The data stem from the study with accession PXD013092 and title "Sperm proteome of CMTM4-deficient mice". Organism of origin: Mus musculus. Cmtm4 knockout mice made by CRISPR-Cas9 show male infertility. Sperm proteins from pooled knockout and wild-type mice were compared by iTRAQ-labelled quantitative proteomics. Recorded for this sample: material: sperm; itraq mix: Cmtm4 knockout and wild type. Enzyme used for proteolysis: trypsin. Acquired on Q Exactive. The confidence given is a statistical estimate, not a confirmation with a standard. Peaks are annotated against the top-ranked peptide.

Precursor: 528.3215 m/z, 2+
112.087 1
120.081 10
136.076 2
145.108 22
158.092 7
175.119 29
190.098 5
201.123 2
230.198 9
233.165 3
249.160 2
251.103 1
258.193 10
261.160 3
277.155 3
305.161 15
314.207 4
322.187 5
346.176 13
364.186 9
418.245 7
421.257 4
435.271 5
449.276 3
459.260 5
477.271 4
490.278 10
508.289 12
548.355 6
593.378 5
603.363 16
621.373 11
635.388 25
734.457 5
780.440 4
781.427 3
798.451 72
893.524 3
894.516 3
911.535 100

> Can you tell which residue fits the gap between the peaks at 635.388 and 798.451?
For a gap of 163.063, the match is tyrosine (Y), with residue mass 163.063.

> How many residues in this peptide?
Its length is 7 residues.

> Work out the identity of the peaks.
175.12: y1+ +R, 322.19: y2+ +F, 435.27: y3+ +L, 548.36: y4+ +L, 635.39: y5+ +S, 798.45: y6+ +Y, 258.19: b1+ +(+144.10)-L, 421.26: b2+ +Y, 508.29: b3+ +S, 621.37: b4+ +L, 734.46: b5+ +L, 158.09: y1-NH3+, 305.16: y2-NH3+, 418.25: y3-NH3+, 780.44: y6-H2O+, 781.43: y6-NH3+, 490.28: b3-H2O+, 603.36: b4-H2O+, 230.20: a1+, 593.38: a4+, 201.12: internal SL, 233.17: internal LF-CO, 251.10: internal YS, 261.16: internal LF, 314.21: internal SLL, 346.18: internal YSL-H2O, 364.19: internal YSL, 477.27: internal YSLL, 112.09: Imm-R-NH3, 120.08: Imm-F, 136.08: Imm-Y, 145.11: whole tag

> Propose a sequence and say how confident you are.
(+144.10)-LYSLLFR
Conf.: near certain, 99%

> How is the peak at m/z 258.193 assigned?
Ion: b1+. m/z: 258.193. Corresponds to the first residue (L), charge 1+.

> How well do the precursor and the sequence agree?
We calculate m/z 528.3221, so the error is -1.2 ppm.